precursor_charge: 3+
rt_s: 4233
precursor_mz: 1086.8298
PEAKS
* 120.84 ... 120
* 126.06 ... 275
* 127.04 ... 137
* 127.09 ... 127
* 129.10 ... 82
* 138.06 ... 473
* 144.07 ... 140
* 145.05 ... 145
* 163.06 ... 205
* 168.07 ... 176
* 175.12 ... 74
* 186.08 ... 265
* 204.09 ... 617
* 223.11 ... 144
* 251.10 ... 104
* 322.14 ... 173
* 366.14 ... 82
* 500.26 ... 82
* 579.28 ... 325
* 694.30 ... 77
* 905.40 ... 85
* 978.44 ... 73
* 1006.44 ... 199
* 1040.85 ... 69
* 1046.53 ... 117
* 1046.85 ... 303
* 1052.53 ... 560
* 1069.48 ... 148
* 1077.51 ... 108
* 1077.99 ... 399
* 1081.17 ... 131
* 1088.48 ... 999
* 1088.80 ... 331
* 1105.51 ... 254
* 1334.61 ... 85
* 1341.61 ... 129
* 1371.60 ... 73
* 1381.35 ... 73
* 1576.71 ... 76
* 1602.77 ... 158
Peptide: SYAAQAGGYHVPPFAPHHHQNSPNNGSSGSGK
Chance of being right: 0.60
Lower-ranked matches: something unlisted 0.40
Peak annotations:
y1-H2O: 129.10
a2: 223.11
b2: 251.10
b3: 322.14
y7: 579.28
a10: 978.44
b10: 1006.44
b20(2+): 1077.51
parent-NH3(3+): 1081.17
b11-NH3: 1088.48
b11: 1105.51

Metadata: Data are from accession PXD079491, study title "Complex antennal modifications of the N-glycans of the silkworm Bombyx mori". The sample was sourced from Bombyx mori. Sample details: extract: HILIC glycopeptide enrichment, trypsin in-solution digest. Digested with trypsin. Instrument: Q Exactive HF, HCD.